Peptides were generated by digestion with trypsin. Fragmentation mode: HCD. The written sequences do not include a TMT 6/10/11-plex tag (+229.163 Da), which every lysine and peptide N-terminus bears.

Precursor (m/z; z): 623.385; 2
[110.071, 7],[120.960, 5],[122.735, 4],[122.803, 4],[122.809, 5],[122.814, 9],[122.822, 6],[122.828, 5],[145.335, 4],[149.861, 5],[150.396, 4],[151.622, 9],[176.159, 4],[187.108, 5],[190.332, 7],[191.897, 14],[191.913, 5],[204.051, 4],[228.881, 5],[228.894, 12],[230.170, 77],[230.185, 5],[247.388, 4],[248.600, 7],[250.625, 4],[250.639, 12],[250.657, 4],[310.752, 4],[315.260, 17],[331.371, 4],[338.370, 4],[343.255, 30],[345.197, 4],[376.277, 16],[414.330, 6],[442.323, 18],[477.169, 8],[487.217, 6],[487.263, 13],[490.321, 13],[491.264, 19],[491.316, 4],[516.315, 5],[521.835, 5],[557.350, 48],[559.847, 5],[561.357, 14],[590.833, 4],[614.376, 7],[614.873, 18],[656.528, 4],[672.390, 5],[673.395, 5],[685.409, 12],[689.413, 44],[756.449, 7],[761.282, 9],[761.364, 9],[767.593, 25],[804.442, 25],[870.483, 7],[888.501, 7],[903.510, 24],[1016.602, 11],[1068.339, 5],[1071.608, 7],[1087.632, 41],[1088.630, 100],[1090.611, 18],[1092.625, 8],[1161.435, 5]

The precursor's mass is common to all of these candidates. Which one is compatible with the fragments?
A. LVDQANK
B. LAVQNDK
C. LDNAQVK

Answer: A

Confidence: 0.99
Explained peaks: 230.170 -> whole tag; 315.260 -> a1; 343.255 -> b1; 376.277 -> y1; 414.330 -> a2; 442.323 -> b2; 490.321 -> y2; 557.350 -> b3; 561.357 -> y3; 614.376 -> parent-18(2+); 614.873 -> parent-17(2+); 672.390 -> y4-17; 685.409 -> b4; 689.413 -> y4; 756.449 -> b5; 804.442 -> y5; 870.483 -> b6; 903.510 -> y6